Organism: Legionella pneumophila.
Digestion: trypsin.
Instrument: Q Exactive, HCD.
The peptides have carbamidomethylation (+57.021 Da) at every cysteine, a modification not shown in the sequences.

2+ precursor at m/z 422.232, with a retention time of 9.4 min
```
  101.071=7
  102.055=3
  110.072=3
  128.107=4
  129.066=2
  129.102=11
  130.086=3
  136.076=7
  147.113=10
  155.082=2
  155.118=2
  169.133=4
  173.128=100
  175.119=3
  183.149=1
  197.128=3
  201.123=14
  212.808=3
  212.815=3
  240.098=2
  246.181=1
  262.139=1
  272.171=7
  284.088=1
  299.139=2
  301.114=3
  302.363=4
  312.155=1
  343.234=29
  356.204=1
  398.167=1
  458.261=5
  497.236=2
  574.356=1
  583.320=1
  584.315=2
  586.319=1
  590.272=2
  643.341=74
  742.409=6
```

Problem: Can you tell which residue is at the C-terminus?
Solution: Lysine, written K.

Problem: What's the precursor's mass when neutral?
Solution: 842.449 Da, the result of (m/z minus 1.00728) times 2.

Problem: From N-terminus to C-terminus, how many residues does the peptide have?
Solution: Its length is 8 residues.

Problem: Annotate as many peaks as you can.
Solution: 173.128 (a2), 643.341 (y6), 343.234 (y3), 201.123 (b2), 129.102 (y1-H2O), 147.113 (y1), 101.071 (imm(Q)), 742.409 (y7), 458.261 (y4), 169.133 (int. PV-CO), 130.086 (y1-NH3), 301.114 (int. GQD), 197.128 (int. PV), 398.167 (int. GQDP), 586.319 (y5), 246.181 (y2), 312.155 (int. DPV)

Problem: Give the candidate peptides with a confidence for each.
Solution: TVGQDPVK
Confidence: firm

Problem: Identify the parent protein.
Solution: Lpg2327 family Dot/Icm T4SS effector (JBJ86_05630, A0AAN5PIP4), residues 5 to 12; it is shared, with other genes numbering 5.

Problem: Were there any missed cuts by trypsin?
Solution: Zero.

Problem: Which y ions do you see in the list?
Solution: y1, y2, y3, y4, y5, y6 and y7.

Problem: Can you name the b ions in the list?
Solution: b2.